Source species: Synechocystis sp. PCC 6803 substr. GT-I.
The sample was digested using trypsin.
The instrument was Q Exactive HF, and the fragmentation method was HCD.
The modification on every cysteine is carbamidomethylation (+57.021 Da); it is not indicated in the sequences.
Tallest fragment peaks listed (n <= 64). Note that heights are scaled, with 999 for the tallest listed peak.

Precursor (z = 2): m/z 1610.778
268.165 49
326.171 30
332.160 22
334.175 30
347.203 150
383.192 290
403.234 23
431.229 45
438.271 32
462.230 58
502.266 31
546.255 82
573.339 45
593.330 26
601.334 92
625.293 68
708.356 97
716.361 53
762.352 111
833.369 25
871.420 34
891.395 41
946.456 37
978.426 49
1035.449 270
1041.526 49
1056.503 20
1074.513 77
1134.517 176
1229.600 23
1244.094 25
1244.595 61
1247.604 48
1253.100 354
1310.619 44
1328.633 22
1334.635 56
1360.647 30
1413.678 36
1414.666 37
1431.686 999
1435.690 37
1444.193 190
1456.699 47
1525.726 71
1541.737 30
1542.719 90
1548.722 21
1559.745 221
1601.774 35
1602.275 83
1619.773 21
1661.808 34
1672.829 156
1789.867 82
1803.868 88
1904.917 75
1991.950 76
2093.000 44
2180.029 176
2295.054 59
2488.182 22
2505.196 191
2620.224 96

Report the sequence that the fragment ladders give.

The precursor sits at m/z 1610.778 with charge 2+, so the neutral mass is 3219.541 Da.

The y series is read from the C-terminus and starts from water plus a proton (19.018):
y 347.203: +328.185 = unidentified residues
y 462.230: +115.027 = D
y 625.293: +163.063 = Y
y 762.352: +137.059 = H
y 891.395: +129.043 = E
y 978.426: +87.031 = S
y 1035.449: +57.023 = G
y 1134.517: +99.068 = V
y 1247.604: +113.087 = L/I
y 1334.635: +87.031 = S
y 1431.686: +97.051 = P
y 1559.745: +128.059 = Q
y 1672.829: +113.084 = L/I
y 1803.868: +131.039 = M
y 1904.917: +101.049 = T
y 1991.950: +87.033 = S
y 2093.000: +101.050 = T
y 2180.029: +87.029 = S
y 2295.054: +115.025 = D
y 2505.196: +210.142 = a gap that fits L/I + P (order open)
y 2620.224: +115.028 = D
What is left from the last y ion to MH+: 600.32 = unidentified residues

b series | from N-terminus | start H+ (1.007):
b 334.175: +333.168 = a gap that fits F + W (order open)
b 431.229: +97.054 = P
b 502.266: +71.037 = A
b 601.334: +99.068 = V
b 716.361: +115.027 = D
b 1041.526: +325.165 = unidentified residues
b 1229.600: +188.074 = a gap that fits G + M, or S + T (order open)
b 1548.722: +319.122 = unidentified residues
b 1661.808: +113.086 = L/I
b 1789.867: +128.059 = Q

Partial sequence: (333.168 Da)PAVD(210.142 Da)DSTSTMLQPSLVGSEHYD(328.185 Da). I and L are not distinguished.

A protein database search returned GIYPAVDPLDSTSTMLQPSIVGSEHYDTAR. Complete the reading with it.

333.168: GIY, 333.169 by calculation
210.142: PL, 210.137 by calculation
328.185: TAR, 328.186 by calculation
Whole peptide: calculated 3219.539 Da, measured 3219.541.

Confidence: 0.99
Fragment annotation:
347.203	y3
462.230	y4
625.293	y5
762.352	y6
891.395	y7
978.426	y8
1035.449	y9
1134.517	y10
1247.604	y11
1334.635	y12
1431.686	y13
1559.745	y14
1672.829	y15
1803.868	y16
1904.917	y17
1991.950	y18
2093.000	y19
2180.029	y20
2295.054	y21
2505.196	y23
1253.100	y23++
2620.224	y24
1310.619	y24++
1444.193	y27++
1525.726	y28++
334.175	b3
431.229	b4
502.266	b5
601.334	b6
716.361	b7
1041.526	b10
1229.600	b12
1548.722	b15
1661.808	b16
1789.867	b17
1413.678	y13-H2O
1414.666	y13-NH3
1541.737	y14-H2O
1542.719	y14-NH3
2488.182	y23-NH3
1244.094	y23-H2O++
1244.595	y23-NH3++
1435.690	y27-NH3++
403.234	a4
573.339	a6
1601.774	parent-H2O++
1602.275	parent-NH3++
268.165	internal-PAV
326.171	internal-DPL
332.160	internal-YPA
383.192	internal-PAVD
593.330	internal-PAVDPL